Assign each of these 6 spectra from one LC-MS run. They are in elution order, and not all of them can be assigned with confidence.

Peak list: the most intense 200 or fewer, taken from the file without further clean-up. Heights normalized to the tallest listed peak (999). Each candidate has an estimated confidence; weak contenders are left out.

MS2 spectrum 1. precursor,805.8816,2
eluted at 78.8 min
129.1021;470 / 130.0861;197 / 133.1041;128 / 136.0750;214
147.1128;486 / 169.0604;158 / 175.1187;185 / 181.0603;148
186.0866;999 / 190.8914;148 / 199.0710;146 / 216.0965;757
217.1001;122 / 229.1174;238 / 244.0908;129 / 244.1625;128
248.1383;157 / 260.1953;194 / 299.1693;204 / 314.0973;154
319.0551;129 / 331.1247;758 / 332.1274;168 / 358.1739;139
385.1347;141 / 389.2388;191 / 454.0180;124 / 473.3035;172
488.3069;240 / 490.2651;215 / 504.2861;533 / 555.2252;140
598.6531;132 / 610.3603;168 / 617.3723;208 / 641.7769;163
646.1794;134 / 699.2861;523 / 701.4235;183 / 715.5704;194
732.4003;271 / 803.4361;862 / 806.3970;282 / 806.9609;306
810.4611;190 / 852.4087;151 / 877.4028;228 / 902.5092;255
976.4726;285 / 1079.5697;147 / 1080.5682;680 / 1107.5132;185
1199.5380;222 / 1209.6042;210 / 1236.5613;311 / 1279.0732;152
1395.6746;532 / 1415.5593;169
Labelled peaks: 147.1128: y(1), 260.1953: y(2), 389.2388: y(3), 488.3069: y(4), 701.4235: y(6), 1080.5682: y(9), 1209.6042: y(10), 1395.6746: y(12), 216.0965: b(2), 331.1247: b(3), 129.1021: y(1)-18, 130.0861: y(1)-17, 199.0710: b(2)-17, 314.0973: b(3)-17, 385.1347: b(4)-17, 136.0750: immonium Y, 217.1001: b(2) iso1, 332.1274: b(3) iso1
Peptide matches:
- SQDAESYQ(+0.98)NVVELK	0.80
- SQDAESYQN(+0.98)VVELK	0.15
The fragments leave the site open.
Precursor neutral mass: 1609.749 Da

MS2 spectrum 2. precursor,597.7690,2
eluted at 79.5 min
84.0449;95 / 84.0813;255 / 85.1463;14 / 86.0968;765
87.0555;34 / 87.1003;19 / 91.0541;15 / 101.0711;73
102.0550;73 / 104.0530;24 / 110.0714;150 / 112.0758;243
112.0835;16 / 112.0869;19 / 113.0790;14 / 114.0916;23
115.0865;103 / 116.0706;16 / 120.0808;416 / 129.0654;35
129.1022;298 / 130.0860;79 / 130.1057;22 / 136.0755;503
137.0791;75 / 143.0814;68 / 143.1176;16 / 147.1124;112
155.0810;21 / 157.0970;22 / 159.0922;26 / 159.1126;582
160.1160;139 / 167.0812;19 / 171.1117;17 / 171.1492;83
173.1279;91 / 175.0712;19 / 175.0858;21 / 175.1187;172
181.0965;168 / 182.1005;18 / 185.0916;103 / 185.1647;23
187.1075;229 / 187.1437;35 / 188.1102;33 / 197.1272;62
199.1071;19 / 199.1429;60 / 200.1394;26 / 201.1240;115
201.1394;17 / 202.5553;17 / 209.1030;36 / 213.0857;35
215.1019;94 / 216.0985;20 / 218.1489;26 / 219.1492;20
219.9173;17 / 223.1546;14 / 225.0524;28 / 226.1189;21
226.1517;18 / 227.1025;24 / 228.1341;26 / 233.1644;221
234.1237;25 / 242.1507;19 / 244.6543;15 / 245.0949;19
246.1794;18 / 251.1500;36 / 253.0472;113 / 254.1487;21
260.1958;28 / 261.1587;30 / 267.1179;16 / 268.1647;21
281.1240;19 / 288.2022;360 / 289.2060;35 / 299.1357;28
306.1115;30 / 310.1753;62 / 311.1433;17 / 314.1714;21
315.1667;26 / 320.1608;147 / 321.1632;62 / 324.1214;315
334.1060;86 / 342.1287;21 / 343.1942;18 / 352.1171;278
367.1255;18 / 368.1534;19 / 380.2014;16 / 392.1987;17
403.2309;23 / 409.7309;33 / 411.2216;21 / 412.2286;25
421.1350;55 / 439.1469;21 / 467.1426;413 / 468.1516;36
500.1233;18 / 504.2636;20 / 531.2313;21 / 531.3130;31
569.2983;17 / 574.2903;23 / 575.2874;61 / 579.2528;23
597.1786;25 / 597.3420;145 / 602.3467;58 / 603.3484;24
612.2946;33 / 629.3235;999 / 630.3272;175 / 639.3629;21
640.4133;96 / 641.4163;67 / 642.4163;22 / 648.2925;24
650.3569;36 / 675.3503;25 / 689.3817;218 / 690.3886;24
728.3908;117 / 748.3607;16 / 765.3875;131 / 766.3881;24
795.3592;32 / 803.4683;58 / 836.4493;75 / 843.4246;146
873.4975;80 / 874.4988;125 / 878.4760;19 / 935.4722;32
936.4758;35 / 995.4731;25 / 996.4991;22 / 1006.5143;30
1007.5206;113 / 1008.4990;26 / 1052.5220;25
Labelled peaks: 175.1187: y(1), 288.2022: y(2), 403.2309: y(3), 629.3235: y(5), 315.1667: y(5)^2, 728.3908: y(6), 843.4246: y(7), 253.0472: b(2), 352.1171: b(3), 467.1426: b(4), 612.2946: y(5)-17, 334.1060: b(3)-18, 225.0524: a(2), 324.1214: a(3), 439.1469: a(4), 314.1714: internal VDV, 342.1287: internal PED, 411.2216: internal VDVP, 84.0449: immonium E-18, 86.0968: immonium L/I, 102.0550: immonium E, 112.0869: immonium R-17, 87.1003: immonium L/I iso1, 289.2060: y(2) iso1, 630.3272: y(5) iso1
Peptide matches:
- C(+47.98)TVDVPEDLR	0.85
PTMs: trioxidation on C1 | Precursor neutral mass: 1193.523 Da

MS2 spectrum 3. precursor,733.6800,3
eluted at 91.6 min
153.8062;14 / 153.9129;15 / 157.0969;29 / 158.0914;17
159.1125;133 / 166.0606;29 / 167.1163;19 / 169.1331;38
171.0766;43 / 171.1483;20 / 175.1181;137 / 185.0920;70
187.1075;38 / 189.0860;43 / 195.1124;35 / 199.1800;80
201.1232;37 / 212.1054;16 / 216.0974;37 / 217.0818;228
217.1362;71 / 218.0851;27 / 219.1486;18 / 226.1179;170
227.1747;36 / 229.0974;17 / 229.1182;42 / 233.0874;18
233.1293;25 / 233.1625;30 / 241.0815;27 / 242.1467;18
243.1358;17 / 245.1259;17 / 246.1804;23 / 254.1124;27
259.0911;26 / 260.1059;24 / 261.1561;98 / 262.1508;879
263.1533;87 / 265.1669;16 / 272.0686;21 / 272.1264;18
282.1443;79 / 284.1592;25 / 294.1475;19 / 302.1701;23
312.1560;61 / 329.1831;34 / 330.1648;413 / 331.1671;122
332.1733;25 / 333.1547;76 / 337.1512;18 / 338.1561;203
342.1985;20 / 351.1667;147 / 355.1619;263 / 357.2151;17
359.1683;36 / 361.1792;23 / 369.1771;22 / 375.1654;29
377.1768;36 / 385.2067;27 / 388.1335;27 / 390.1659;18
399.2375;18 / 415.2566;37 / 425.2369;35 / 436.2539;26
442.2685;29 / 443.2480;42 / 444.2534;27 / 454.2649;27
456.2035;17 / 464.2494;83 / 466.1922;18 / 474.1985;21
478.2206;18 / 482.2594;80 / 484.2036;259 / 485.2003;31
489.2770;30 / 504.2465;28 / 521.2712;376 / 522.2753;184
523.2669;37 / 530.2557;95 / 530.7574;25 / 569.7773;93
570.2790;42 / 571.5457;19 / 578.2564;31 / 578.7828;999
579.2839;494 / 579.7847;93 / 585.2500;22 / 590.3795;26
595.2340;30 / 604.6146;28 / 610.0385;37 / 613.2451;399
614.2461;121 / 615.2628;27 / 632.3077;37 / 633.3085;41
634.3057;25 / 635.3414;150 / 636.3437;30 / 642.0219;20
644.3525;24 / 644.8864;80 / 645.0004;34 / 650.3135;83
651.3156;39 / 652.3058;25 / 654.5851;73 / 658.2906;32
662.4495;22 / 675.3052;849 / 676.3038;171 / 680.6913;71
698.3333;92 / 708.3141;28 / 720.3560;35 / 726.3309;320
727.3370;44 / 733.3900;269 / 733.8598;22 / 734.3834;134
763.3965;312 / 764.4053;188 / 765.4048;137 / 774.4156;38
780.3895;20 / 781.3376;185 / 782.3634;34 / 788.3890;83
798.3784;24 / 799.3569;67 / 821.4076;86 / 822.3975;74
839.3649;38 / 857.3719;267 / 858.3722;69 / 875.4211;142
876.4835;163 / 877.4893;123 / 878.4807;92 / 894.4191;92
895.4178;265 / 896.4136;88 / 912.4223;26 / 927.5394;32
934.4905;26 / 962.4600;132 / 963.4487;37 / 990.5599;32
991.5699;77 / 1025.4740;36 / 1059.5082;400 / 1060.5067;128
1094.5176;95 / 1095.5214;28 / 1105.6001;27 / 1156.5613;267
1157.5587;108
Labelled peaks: 175.1181: y(1), 262.1508: y(2), 377.1768: y(3), 578.2564: y(5), 675.3052: y(6), 338.1561: y(6)^2, 788.3890: y(7), 875.4211: y(8), 962.4600: y(9), 1059.5082: y(10), 530.2557: y(10)^2, 1156.5613: y(11), 578.7828: y(11)^2, 894.4191: y(16)^2, 187.1075: b(2), 284.1592: b(3), 799.3569: b(7), 912.4223: b(8), 158.0914: y(1)-17, 245.1259: y(2)-17, 359.1683: y(3)-18, 474.1985: y(4)-17, 569.7773: y(11)-18^2, 781.3376: b(7)-18, 1025.4740: b(9)-18, 159.1125: a(2), 157.0969: internal PS-28, 167.1163: internal PP-28, 185.0920: internal PS, 195.1124: internal PP, 201.1232: internal SL, 226.1179: internal PQ, 241.0815: internal EE-18, 243.1358: internal EI, 254.1124: internal PSS-18, 259.0911: internal EE, 272.1264: internal PSS, 282.1443: internal PPS, 337.1512: internal PQE-18, 355.1619: internal PQE, 369.1771: internal PPSS, 385.2067: internal PSSL, 388.1335: internal EEE, 482.2594: internal PPSSL, 484.2036: internal PQEE, 613.2451: internal PQEEE, 726.3309: internal PQEEEI, 263.1533: y(2) iso1, 530.7574: y(10)^2 iso1, 570.2790: y(11)-18^2 iso1, 579.2839: y(11)^2 iso1, 579.7847: y(11)^2 iso2, 614.2461: internal PQEEE iso1, 676.3038: y(6) iso1, 727.3370: internal PQEEEI iso1, 1060.5067: y(10) iso1, 1157.5587: y(11) iso1
Peptide matches:
- SVPQEEEIMPPSSLPSNN(+0.98)SR	0.95
PTMs: deamidation on N18 | Precursor neutral mass: 2198.018 Da

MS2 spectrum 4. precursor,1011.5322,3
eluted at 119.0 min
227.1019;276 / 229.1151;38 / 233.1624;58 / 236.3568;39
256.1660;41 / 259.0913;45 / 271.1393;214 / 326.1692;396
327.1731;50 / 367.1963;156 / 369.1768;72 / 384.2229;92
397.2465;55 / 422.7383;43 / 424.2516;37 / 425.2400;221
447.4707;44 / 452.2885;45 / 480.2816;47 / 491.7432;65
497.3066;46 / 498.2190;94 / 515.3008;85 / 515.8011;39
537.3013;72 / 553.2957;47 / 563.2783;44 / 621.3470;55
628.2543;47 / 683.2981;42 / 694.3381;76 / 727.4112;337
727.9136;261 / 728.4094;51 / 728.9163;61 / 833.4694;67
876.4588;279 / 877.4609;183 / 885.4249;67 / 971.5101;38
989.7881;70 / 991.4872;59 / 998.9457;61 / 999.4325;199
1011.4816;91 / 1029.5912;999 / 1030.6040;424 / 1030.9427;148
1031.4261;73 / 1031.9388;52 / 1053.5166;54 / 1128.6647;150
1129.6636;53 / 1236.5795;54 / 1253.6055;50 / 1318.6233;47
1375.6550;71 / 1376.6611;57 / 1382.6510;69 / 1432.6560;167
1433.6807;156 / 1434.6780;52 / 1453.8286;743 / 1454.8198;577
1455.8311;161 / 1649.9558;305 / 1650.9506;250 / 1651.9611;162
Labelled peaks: 833.4694: y(7), 1029.5912: y(9), 515.3008: y(9)^2, 1128.6647: y(10), 1453.8286: y(13), 727.4112: y(13)^2, 1649.9558: y(15), 271.1393: b(3), 384.2229: b(4), 497.3066: b(5), 885.4249: b(9), 1053.5166: b(11), 1253.6055: b(13), 1382.6510: b(14), 367.1963: b(4)-17, 480.2816: b(5)-17, 537.3013: b(6)-17, 1236.5795: b(13)-17, 227.1019: internal EP, 256.1660: internal AAL, 259.0913: internal EE, 326.1692: internal EPV, 369.1768: internal PAAE, 424.2516: internal VPVQ, 425.2400: internal VPEV, 498.2190: internal PAAEE, 553.2957: internal PVQVE, 327.1731: internal EPV iso1, 515.8011: y(9)^2 iso1, 727.9136: y(13)^2 iso1, 728.4094: y(13)^2 iso2, 728.9163: y(13)^2 iso3, 1129.6636: y(10) iso1, 1454.8198: y(13) iso1, 1455.8311: y(13) iso2, 1650.9506: y(15) iso1, 1651.9611: y(15) iso2
Peptide matches:
- QAALLGSEDPAAEEPVPEVVPVQVETTKK at M+1	0.90
PTMs: none | Precursor neutral mass: 3031.575 Da (M+1 peak)

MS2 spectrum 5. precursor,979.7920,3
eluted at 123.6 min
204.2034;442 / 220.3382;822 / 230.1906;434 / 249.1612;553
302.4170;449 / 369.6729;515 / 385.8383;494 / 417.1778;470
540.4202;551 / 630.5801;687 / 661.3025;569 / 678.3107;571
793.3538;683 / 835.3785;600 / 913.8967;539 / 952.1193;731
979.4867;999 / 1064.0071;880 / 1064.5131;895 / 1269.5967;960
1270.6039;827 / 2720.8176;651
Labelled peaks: 1269.5967: y(24)^2
Peptide matches:
- N(+0.98)FHSMQNLC(+57.02)PPQTNGTPEGRQGPAGLK	0.15
- NFHSMQNLC(+57.02)PPQTN(+0.98)GTPEGRQGPAGLK	0.15
Precursor neutral mass: 2936.354 Da

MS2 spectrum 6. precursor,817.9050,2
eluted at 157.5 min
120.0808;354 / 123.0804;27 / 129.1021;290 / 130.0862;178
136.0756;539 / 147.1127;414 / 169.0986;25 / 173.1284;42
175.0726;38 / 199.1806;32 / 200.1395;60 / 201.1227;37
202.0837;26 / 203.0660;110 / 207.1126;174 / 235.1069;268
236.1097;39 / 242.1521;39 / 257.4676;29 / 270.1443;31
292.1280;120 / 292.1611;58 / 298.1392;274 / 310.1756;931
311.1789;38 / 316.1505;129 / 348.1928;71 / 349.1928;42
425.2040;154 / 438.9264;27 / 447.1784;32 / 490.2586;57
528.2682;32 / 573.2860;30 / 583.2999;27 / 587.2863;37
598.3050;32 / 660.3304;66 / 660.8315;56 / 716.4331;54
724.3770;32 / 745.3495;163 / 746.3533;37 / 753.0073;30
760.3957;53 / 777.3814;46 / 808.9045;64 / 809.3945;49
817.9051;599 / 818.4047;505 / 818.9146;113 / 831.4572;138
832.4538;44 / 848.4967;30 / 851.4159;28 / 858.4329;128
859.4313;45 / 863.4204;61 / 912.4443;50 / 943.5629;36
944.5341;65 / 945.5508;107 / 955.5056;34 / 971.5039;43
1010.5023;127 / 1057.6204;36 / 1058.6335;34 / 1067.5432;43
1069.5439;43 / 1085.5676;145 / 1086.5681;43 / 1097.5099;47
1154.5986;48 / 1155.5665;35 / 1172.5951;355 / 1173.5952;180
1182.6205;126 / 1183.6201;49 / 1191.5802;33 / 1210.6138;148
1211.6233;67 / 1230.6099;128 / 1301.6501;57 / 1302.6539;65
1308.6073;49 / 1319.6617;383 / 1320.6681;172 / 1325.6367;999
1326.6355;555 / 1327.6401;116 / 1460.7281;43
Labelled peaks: none
Peptide matches: none found
Precursor neutral mass: 1633.795 Da

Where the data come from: Species of origin: Mus musculus. The study asks how Anks3 mediates cilia-dependent polycystin signaling in the kidney. Anks3 was immunoprecipitated from primary kidney cell cultures of an inducible Pkd1 conditional mouse line, with (Pkd1 knockout) or without (wild type) in vitro doxycycline induction, three mice each. The Anks3 interactors and phosphorylation changes were compared by label-free proteomics. Sample conditions: strain: Pkd1 flox/flox; Pax8rtTA; TetOCre; material: primary kidney cell culture; extract: anti-Anks3 immunoprecipitate, 75 kDa gel band. Digested with trypsin. Acquisition was done on Q Exactive Plus.